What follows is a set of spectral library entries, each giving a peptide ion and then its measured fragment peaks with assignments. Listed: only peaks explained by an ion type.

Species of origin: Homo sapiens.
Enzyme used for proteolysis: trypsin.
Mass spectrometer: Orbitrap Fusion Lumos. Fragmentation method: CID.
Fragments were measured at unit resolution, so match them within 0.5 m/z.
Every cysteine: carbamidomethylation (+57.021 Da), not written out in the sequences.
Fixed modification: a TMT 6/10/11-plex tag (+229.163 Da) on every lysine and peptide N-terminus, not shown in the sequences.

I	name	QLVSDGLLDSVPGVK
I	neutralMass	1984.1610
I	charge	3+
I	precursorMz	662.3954
315.22|15% <y_4²⁺>
376.31|8% <y_1>
471.79|9% <b_7²⁺>
475.43|2% <y_2>
528.34|13% <b_8²⁺>
532.43|4% <y_3>
570.49|11% <b_3>
576.95|7% <b_9-H2O²⁺>
585.85|3% <b_9²⁺>
620.43|9% <b_10-H2O²⁺>
629.48|100% <y_4>
630.42|8% <y_4 13C>
670.08|36% <b_11-H2O²⁺>
678.96|16% <b_11²⁺>
772.53|1% <b_5>
805.62|11% <b_14²⁺ or y_14-H2O²⁺>
829.58|5% <b_6>
942.64|13% <b_7>
943.68|2% <b_7 13C>
1055.77|2% <b_8>
1239.74|8% <b_10-H2O>
1356.86|10% <b_11>
1357.83|1% <b_11 13C>
Confidence: 99%